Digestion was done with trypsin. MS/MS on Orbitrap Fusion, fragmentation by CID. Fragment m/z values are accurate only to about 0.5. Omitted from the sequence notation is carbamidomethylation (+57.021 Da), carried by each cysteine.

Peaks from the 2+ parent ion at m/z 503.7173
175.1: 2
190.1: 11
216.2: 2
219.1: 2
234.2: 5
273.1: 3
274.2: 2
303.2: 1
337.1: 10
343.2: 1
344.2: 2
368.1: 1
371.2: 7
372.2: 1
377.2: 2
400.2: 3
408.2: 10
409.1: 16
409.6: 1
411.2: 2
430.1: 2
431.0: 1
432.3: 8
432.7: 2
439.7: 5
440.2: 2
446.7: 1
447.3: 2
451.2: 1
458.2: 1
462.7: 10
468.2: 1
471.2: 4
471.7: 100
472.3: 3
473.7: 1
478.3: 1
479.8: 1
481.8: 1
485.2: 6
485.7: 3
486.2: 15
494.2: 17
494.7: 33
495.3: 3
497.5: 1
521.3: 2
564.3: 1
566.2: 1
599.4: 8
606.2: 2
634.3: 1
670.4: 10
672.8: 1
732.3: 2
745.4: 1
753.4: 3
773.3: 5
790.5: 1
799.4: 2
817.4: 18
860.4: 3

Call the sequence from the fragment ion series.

The neutral mass is 1005.420 Da for the 2+ precursor at m/z 503.7173.

The y series goes from the C-terminus, and its starting value is water plus a proton (19.018):
y2 234.2: +215.2 = maybe K/Q + S, or N + T; order not shown
y3 371.2: +137.0 = H
y4 486.2: +115.0 = D
y5 599.4: +113.2 = L/I
y6 670.4: +71.0 = A
y7 817.4: +147.0 = perhaps F, or M(+15.99)
Remaining mass between the last y ion and MH+: 189.0 = a gap that this step does not resolve

b series, reading in from the N-terminus, initial value a proton (1.007):
b 190.1: +189.1 = a gap that this step does not resolve
b 337.1: +147.0 = perhaps F, or M(+15.99)
b 408.2: +71.1 = A
b 773.3: +365.1 = a gap that this step does not resolve
b 860.4: +87.1 = S
Delta (MH+ - H2O - last b): 128.0 = K/Q

From these steps alone: <189.1><147.0>ALDHS(K/Q). I and L are not distinguished.

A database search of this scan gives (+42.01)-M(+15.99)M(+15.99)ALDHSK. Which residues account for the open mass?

(+42.01)-M(+15.99) accounts for the 189.1 gap (calc. 189.046).
M(+15.99) accounts for the 147.0 gap (calc. 147.035).
The whole peptide comes to 1005.426 Da, against 1005.420 measured.

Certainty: 99%
Assignments: 190.1 = b1; 234.2 = y2; 337.1 = b2; 371.2 = y3; 372.2 = y3 isotope; 400.2 = y7-H2O++; 408.2 = b3; 409.1 = y7++; 486.2 = y4; 494.7 = precursor-H2O++; 599.4 = y5; 670.4 = y6; 773.3 = b6; 817.4 = y7; 860.4 = b7